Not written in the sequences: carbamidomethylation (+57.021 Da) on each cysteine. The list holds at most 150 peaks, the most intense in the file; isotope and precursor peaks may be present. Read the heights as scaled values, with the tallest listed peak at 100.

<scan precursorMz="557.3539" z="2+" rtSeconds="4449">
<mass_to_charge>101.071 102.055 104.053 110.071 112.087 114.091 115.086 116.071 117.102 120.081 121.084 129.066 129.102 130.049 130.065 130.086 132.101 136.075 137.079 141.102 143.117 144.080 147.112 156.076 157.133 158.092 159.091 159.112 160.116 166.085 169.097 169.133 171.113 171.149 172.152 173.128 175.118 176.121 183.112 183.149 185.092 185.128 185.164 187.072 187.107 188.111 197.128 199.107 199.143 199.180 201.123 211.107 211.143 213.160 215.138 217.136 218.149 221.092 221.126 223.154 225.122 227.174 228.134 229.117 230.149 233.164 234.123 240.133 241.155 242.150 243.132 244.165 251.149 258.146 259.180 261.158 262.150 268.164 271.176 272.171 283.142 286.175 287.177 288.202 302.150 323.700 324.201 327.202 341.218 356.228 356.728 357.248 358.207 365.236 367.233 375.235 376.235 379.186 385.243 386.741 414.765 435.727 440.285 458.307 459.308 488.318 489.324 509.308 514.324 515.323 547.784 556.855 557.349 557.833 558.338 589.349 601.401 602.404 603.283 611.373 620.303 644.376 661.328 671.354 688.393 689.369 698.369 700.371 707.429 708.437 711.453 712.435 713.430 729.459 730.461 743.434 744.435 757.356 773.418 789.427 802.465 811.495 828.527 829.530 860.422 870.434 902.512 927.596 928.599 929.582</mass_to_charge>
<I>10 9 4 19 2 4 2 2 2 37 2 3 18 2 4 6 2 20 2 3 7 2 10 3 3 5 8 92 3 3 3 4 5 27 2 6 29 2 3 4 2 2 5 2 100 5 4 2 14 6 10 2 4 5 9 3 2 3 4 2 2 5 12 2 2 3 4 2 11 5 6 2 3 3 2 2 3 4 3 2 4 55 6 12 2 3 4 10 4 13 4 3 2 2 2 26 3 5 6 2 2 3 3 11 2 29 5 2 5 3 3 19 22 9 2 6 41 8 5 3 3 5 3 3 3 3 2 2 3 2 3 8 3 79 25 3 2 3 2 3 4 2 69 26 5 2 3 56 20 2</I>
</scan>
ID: SVVVQLLSIR, very strong
Modified residues: none
Chemical formula: C50H92N14O14
Theoretical neutral mass: 1112.6917 Da
Error: +1.3 ppm
Explained intensity: 67%
Source protein: Insulin receptor substrate 4 (IRS4, O14654)
Species: Homo sapiens
Observed mass: 1112.693 Da
Specificity: one end was not made by the enzyme
Fragment matches: 175.118 y1+, 288.202 y2+, 375.235 y3+, 488.318 y4+, 601.401 y5+, 729.459 y6+, 365.236 y6++, 828.527 y7+, 414.765 y7++, 927.596 y8+, 187.107 b2+, 286.175 b3+, 385.243 b4+, 158.092 y1-NH3+, 271.176 y2-NH3+, 358.207 y3-NH3+, 711.453 y6-H2O+, 712.435 y6-NH3+, 356.228 y6-H2O++, 811.495 y7-NH3+, 169.097 b2-H2O+, 268.164 b3-H2O+, 367.233 b4-H2O+, 159.112 a2+, 357.248 a4+, 557.349 p++, 171.149 internal VV-CO, 173.128 internal LS-CO, 183.112 internal LS-H2O, 199.143 internal VV, 199.180 internal LL-CO, 201.123 internal LS, 227.174 internal LL, 228.134 internal VQ, 242.150 internal QL, 327.202 internal VVQ, 341.218 internal VQL, 440.285 internal VVQL, 101.071 imm. Q, 112.087 imm. R-NH3, 160.116 a2+ M+1, 172.152 internal VV-CO M+1, 176.121 y1+ M+1, 188.111 b2+ M+1, 287.177 b3+ M+1, 356.728 y6-H2O++ M+1, 376.235 y3+ M+1, 489.324 y4+ M+1, 602.404 y5+ M+1, 730.461 y6+ M+1, 829.530 y7+ M+1, 928.599 y8+ M+1

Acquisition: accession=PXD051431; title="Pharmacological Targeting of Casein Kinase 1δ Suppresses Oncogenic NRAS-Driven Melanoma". Material from Homo sapiens was analysed. Sample conditions: material: cells; treatment: bait: FLAG-S-USP46; extract: tandem affinity purification (anti-FLAG then S-protein). The peptides come from proteins digested with trypsin. The measurements used Q Exactive as the mass spectrometer and HCD for fragmentation.